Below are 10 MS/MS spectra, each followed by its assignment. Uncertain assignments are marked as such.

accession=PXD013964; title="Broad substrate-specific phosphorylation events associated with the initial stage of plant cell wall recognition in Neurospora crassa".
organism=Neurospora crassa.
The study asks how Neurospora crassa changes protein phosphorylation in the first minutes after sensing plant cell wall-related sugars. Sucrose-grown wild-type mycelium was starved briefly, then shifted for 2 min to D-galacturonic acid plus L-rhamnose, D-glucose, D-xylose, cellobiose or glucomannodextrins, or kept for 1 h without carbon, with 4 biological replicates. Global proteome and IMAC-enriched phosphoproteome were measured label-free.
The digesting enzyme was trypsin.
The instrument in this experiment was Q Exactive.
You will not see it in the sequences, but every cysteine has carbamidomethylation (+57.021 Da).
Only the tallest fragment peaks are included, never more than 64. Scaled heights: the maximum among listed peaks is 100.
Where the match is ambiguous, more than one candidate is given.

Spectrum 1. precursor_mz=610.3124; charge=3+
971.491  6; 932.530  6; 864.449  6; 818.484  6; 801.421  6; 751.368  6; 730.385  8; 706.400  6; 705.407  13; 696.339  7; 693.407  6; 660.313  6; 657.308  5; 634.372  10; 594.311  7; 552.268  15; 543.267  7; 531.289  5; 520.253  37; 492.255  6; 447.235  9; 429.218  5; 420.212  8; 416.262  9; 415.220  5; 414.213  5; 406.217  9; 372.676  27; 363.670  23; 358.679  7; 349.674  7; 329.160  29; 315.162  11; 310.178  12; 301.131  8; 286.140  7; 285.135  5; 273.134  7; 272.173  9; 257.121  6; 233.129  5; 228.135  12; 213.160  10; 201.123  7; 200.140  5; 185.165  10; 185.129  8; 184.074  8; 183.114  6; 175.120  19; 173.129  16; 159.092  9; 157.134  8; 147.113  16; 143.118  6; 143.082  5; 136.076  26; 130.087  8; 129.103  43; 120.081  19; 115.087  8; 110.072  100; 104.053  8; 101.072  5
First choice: RYAEHSLYTLFHYK at M+1, probability 0.99
What each peak is: 110.072: H immonium; 120.081: F immonium; 129.103: y1-H2O; 130.087: y1-NH3; 136.076: Y immonium; 147.113: y1; 173.129: SL-CO internal; 183.114: SL-H2O internal; 201.123: SL internal; 273.134: HY-CO internal; 285.135: FH internal; 301.131: HY internal; 310.178: y2; 329.160: b5++; 363.670: b6-H2O++; 372.676: b6++; 420.212: b7-H2O++; 429.218: b7++; 447.235: y3; 492.255: a4; 520.253: b4; 552.268: b9-H2O++; 594.311: y4; 657.308: b5; 751.368: b12-NH3++; 971.491: y7

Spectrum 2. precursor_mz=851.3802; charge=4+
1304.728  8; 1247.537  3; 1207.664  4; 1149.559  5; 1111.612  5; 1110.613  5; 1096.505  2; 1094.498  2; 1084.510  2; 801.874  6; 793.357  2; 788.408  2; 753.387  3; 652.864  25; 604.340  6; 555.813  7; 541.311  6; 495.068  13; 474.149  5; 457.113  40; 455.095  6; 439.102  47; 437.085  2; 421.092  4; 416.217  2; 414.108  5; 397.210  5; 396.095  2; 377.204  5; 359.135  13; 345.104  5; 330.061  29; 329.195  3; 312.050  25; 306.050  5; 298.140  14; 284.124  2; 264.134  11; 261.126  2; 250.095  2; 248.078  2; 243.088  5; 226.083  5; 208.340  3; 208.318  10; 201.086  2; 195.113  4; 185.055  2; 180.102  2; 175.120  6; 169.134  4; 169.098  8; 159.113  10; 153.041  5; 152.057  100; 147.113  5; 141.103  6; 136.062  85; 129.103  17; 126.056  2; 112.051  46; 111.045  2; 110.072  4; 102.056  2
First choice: DDNEPS[Phospho]PARSQS[Phospho]GEAPAEVPPPPKPSKAEEK at M+1, probability 0.45; DDNEPS[Phospho]PARS[Phospho]QSGEAPAEVPPPPKPSKAEEK at M+1, probability 0.35; DDNEPSPARS[Phospho]QS[Phospho]GEAPAEVPPPPKPSKAEEK at M+1, probability 0.05
Positional isomers that this scan does not fully resolve.
What each peak is for the leading candidate: 102.056: E immonium; 129.103: y1-H2O; 147.113: y1; 345.104: b3; 457.113: b4-NH3; 474.149: b4; 555.813: y10++; 604.340: y5; 652.864: y12++; 788.408: y7; 1110.613: y10; 1111.612: y10 M+1; 1207.664: y11; 1304.728: y12

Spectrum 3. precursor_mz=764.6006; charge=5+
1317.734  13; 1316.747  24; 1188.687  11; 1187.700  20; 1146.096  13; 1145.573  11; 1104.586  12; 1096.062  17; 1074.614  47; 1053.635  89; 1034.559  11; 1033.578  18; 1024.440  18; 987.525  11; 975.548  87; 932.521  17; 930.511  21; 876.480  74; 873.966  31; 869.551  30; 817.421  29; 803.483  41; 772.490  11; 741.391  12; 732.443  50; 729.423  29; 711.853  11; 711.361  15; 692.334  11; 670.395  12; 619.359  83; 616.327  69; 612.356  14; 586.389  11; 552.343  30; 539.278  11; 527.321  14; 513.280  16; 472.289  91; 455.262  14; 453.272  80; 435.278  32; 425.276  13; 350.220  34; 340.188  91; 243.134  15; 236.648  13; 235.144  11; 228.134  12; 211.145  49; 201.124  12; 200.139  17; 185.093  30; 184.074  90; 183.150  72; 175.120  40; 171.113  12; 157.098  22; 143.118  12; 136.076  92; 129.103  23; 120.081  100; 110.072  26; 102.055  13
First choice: VLHYVEKPESHISNLINCGVYLFATEAIFPSIR at M+2, probability 0.90; VLHYVEKPESHISNLIN[Deamidated]CGVYLFATEAIFPSIR at M+1, probability 0.05
Deamidation and a 13C precursor both add about 1 Da.
What each peak is for the leading candidate: 102.055: E immonium; 110.072: H immonium; 120.081: F immonium; 136.076: Y immonium; 175.120: y1; 228.134: y4-NH3++; 236.648: y4++; 350.220: b3; 455.262: y4-NH3; 472.289: y4; 513.280: b4; 612.356: b5; 619.359: y5; 732.443: y6; 741.391: b6; 803.483: y7; 817.421: b14++; 873.966: b15++; 930.511: b16++; 932.521: y8; 987.525: b17++; 1033.578: y9; 1096.062: b19++; 1104.586: y10; 1145.573: b20++

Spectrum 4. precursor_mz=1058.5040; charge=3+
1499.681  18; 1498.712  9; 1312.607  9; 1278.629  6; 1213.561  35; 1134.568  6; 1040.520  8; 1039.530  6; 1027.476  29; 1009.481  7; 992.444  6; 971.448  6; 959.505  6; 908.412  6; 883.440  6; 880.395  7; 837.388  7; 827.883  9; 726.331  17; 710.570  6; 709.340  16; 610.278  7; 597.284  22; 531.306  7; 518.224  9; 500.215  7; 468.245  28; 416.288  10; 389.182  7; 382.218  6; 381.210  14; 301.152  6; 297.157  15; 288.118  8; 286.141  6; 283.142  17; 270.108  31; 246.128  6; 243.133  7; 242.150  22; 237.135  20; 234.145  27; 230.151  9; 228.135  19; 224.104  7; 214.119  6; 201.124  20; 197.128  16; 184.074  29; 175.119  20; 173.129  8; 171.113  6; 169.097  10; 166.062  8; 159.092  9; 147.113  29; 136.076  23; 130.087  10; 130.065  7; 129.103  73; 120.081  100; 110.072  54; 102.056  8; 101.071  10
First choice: EGTFTKEDIEEHKQWVWGMLEESFSK at M+3, probability 0.80; EGTFTKEDIEEHKQ[Deamidated]WVWGMLEESFSK at M+2, probability 0.10
Deamidation and a 13C precursor both add about 1 Da.
What each peak is for the leading candidate: 101.071: Q immonium; 102.056: a1; 110.072: H immonium; 120.081: F immonium; 129.103: y1-H2O; 130.087: y1-NH3; 147.113: y1; 159.092: W immonium; 230.151: TK internal; 234.145: y2; 243.133: IE internal; 270.108: b3-H2O; 288.118: b3; 381.210: y3; 468.245: y4; 518.224: b5-H2O; 597.284: y5; 726.331: y6; 827.883: b14-H2O++; 908.412: b8; 1009.481: y9-H2O; 1027.476: y9; 1213.561: y10; 1312.607: y11; 1498.712: y12

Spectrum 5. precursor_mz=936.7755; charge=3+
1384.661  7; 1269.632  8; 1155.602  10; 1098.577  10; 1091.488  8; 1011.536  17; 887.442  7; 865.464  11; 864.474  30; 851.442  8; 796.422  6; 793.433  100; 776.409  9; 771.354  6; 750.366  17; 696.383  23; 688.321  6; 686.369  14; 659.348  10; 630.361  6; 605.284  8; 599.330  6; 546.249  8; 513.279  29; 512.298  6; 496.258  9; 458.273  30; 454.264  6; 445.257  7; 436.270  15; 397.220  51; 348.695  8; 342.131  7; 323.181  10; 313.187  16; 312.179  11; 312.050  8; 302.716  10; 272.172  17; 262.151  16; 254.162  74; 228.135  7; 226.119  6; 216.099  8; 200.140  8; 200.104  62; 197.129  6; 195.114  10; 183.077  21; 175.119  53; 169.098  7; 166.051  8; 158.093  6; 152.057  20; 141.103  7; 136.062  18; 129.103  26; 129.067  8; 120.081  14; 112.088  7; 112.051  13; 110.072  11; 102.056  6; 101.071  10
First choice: RPS[Phospho]IATTSSSQNLDNGSFAPPSSIHR at M+1, probability 0.98
What each peak is: 101.071: Q immonium; 110.072: H immonium; 112.088: R-NH3 immonium; 120.081: F immonium; 141.103: AP-CO internal; 158.093: y1-NH3; 169.098: AP internal; 175.119: y1; 195.114: PP internal; 200.140: NL-CO internal; 216.099: SQ internal; 228.135: NL internal; 254.162: b2; 312.179: y2; 323.181: b3-H3PO4; 348.695: y6++; 397.220: y7++; 436.270: b4-H3PO4; 512.298: y4; 599.330: y5; 605.284: b5; 688.321: b6-H2O; 696.383: y6; 776.409: y7-NH3; 793.433: y7; 796.422: b8-H3PO4; 864.474: y8; 1011.536: y9; 1098.577: y10; 1155.602: y11; 1269.632: y12; 1384.661: y13

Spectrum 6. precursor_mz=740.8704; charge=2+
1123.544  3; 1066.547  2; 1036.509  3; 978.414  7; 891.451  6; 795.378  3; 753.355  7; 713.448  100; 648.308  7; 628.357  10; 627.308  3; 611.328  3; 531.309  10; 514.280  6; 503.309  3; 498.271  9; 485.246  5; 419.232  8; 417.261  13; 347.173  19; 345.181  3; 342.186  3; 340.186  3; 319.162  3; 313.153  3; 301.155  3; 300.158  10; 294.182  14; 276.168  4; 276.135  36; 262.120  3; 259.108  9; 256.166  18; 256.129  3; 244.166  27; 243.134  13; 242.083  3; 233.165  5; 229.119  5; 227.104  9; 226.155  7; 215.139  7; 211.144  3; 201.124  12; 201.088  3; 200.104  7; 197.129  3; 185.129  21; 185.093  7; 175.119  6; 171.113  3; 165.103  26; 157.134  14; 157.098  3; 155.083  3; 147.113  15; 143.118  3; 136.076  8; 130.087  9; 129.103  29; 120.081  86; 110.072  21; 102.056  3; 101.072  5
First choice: FQALEAEGAYGVPK at M+1, probability 0.50
What each peak is: 101.072: Q immonium; 102.056: E immonium; 120.081: F immonium; 129.103: y1-H2O; 130.087: y1-NH3; 136.076: Y immonium; 147.113: y1; 226.155: y2-H2O; 244.166: y2; 259.108: b2-NH3; 276.135: b2; 347.173: b3; 891.451: y9

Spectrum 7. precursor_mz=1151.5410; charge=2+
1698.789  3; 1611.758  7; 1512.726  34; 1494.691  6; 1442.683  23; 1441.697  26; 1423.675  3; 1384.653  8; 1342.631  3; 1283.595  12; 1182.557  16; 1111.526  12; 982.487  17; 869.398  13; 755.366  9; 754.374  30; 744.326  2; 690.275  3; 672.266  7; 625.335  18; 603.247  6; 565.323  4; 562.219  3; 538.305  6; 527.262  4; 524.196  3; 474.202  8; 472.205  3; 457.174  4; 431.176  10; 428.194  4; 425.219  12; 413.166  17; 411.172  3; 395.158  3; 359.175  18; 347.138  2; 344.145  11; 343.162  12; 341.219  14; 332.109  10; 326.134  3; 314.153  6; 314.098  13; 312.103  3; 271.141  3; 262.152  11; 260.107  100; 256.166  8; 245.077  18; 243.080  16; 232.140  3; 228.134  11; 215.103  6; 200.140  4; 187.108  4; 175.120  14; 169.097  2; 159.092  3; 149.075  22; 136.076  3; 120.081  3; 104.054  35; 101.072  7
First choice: MQVDESVAGTTAEIDESLYSR at M+1, probability 0.99
What each peak is: 101.072: Q immonium; 104.054: M immonium; 136.076: Y immonium; 169.097: SV-H2O internal; 175.120: y1; 187.108: SV internal; 200.140: QV-CO internal; 215.103: VD internal; 228.134: QV internal; 243.080: b2-NH3; 245.077: DE internal; 260.107: b2; 262.152: y2; 314.098: DES-H2O internal; 326.134: VDE-H2O internal; 332.109: DES internal; 343.162: QVD internal; 344.145: VDE internal; 359.175: b3; 425.219: y3; 431.176: VDES internal; 457.174: b4-NH3; 472.205: QVDE internal; 474.202: b4; 538.305: y4; 603.247: b5; 625.335: y5; 672.266: b6-H2O; 690.275: b6; 754.374: y6; 869.398: y7; 982.487: y8; 1111.526: y9; 1182.557: y10; 1283.595: y11; 1384.653: y12; 1423.675: y13-H2O; 1441.697: y13; 1494.691: y14-H2O; 1512.726: y14; 1611.758: y15; 1698.789: y16

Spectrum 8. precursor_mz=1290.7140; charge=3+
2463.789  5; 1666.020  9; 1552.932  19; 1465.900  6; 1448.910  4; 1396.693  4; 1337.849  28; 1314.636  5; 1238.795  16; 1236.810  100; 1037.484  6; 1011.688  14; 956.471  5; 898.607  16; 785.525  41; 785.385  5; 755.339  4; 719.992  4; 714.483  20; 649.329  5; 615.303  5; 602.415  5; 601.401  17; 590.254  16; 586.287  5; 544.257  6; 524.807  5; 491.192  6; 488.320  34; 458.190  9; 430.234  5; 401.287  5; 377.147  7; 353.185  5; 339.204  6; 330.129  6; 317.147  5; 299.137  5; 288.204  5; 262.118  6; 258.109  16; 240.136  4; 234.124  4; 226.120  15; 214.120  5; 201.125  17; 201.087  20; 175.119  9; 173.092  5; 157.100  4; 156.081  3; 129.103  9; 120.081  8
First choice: AEEQKPTATVSTAVNFDNVTVLSQTPQLIALLSIIR at M+2, probability 0.85; AEEQKPTATVSTAVNFDN[Deamidated]VTVLSQTPQLIALLSIIR at M+1, probability 0.05; AEEQKPTATVSTAVN[Deamidated]FDNVTVLSQTPQLIALLSIIR at M+1, probability 0.05
Deamidation and a 13C precursor both add about 1 Da.
What each peak is for the leading candidate: 120.081: F immonium; 173.092: a2; 175.119: y1; 201.087: b2; 201.125: TV internal; 214.120: VN internal; 226.120: PQ internal; 234.124: NF-CO internal; 258.109: EQ internal; 262.118: NF internal; 288.204: y2; 299.137: SQT-H2O internal; 317.147: SQT internal; 330.129: b3; 339.204: PQL internal; 377.147: NFD internal; 401.287: y3; 458.190: b4; 488.320: y4; 491.192: NFDN internal; 586.287: b5; 601.401: y5; 649.329: b13-NH3++; 714.483: y6; 785.525: y7; 898.607: y8; 956.471: b9; 1011.688: y9; 1236.810: y11; 1314.636: b13; 1337.849: y12; 1396.693: b14-NH3; 1448.910: y13-NH3; 1465.900: y13; 1552.932: y14; 1666.020: y15

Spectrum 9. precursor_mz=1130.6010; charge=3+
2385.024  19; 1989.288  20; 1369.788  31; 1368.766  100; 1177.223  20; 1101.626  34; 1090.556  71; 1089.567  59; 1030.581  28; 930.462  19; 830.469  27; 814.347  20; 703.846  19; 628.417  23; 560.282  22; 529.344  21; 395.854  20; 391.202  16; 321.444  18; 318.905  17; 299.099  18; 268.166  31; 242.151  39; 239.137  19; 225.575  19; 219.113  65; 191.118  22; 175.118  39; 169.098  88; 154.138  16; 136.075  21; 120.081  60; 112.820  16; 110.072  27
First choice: TAAYEVLNVFVQNAANDSLPAVASLSDVILQR at M+1, probability 0.50
What each peak is: 120.081: F immonium; 136.075: Y immonium; 175.118: y1; 242.151: AVA internal; 268.166: PAV internal; 529.344: y4; 628.417: y5; 830.469: y7; 1030.581: y9; 1090.556: b10-H2O; 1101.626: y10; 1368.766: y13

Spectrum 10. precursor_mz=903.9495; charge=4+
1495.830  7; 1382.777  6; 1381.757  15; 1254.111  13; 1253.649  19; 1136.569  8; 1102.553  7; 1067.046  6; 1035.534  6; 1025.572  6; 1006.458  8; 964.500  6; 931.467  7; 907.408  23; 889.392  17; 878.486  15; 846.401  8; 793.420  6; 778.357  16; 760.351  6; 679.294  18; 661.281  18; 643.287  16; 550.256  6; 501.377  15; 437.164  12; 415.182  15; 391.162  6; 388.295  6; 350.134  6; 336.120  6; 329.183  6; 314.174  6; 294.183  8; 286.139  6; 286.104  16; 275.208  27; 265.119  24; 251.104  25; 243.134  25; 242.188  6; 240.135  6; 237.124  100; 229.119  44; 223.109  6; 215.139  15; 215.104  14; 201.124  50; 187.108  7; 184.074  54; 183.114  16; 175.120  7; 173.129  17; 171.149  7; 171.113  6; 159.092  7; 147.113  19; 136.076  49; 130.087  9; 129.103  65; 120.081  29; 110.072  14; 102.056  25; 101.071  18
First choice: TYGDLEVEVVDSTADYVEMLKDIFDFDLIKK at M+2, probability 0.99
What each peak is: 102.056: E immonium; 120.081: F immonium; 129.103: y1-H2O; 130.087: y1-NH3; 136.076: Y immonium; 147.113: y1; 187.108: VD-CO internal; 201.124: DL-CO internal; 215.104: VD internal; 215.139: LE-CO internal; 229.119: DL internal; 237.124: a2; 242.188: LK internal; 243.134: LE internal; 265.119: b2; 275.208: y2; 286.139: GDL internal; 314.174: VVD internal; 336.120: YGD internal; 350.134: ADY internal; 388.295: y3; 415.182: GDLE internal; 437.164: b4; 501.377: y4; 550.256: b5; 661.281: b6-H2O; 679.294: b6; 760.351: b7-H2O; 778.357: b7; 878.486: y7; 889.392: b8-H2O; 907.408: b8; 1006.458: b9; 1025.572: y8; 1253.649: y21++; 1381.757: y11